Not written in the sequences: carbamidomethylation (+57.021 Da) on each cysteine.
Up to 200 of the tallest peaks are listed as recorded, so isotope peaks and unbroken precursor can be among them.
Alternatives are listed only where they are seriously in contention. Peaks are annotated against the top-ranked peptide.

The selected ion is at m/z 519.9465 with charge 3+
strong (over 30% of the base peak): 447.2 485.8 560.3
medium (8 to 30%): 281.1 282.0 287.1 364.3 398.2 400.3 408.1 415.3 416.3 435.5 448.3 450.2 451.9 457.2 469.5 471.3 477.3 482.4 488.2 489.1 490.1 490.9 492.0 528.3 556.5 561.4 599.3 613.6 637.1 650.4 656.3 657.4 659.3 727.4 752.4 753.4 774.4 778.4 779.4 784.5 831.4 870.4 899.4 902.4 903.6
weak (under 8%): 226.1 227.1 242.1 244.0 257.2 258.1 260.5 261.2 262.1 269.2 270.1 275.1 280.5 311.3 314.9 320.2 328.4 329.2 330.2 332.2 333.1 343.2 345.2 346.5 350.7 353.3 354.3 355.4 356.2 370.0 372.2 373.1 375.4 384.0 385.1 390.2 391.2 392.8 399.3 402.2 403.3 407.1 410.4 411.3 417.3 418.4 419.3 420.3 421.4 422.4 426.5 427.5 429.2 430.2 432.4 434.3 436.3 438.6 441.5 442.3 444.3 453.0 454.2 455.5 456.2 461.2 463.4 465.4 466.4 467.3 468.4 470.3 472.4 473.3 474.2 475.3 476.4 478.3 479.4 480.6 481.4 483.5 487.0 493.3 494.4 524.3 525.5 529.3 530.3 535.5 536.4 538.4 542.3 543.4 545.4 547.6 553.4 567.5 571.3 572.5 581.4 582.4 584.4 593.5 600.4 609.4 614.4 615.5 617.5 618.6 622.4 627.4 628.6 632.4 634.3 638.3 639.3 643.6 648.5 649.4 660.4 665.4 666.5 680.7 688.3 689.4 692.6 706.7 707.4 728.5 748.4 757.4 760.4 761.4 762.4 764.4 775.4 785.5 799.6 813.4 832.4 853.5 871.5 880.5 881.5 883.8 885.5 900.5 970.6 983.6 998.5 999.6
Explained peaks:
  261.2 y2 +NK
  332.2 y3 +A
  447.2 y4 +D
  560.3 y5 +I
  659.3 y6 +V
  774.4 y7 +D
  831.4 y8 +G
  416.3 y8 2+
  902.4 y9 +A
  451.9 y9 2+
  287.1 b3 +KTG
  415.3 b4 +Q
  528.3 b5 +I
  656.3 b6 +Q
  727.4 b7 +A
  364.3 b7 2+
  784.5 b8 +G
  899.4 b9 +D
  450.2 b9 2+
  998.5 b10 +V
  556.5 b11 2+ +I
  398.2 b4-NH3
  490.9 b10-H2O 2+
  399.3 b4-NH3 iso1
  448.3 y4 iso1
  529.3 b5 iso1
  561.4 y5 iso1
  657.4 b6 iso1
  660.4 y6 iso1
  728.5 b7 iso1
  775.4 y7 iso1
  785.5 b8 iso1
  832.4 y8 iso1
  900.5 b9 iso1
  903.6 y9 iso1
  999.6 b10 iso1
Match: KTGQIQAGDVIDANK (confidence 0.99)
PTMs: none
Elemental formula: C65H112N20O24
Matched intensity: 38%
Bond coverage: 11 of 14
Species: Mesomycoplasma hyopneumoniae
Measured neutral mass: 1556.818 Da
Stretches of unproven order: K1-G3, N14-K15

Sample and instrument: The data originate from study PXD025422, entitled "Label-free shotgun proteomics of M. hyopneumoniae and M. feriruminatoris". Species listed for the study: Mesomycoplasma hyopneumoniae 232 and Mycoplasma feriruminatoris. Sample conditions: strain: 232; material: cells; medium: Hayflick medium without glucose with 0.5% sodium pyruvate; time: 48 h growth. For digestion, trypsin was used. The mass spectrometer used was LTQ Orbitrap Velos, with CID as the fragmentation method. Low-resolution MS/MS; allow 0.5 m/z on fragment masses.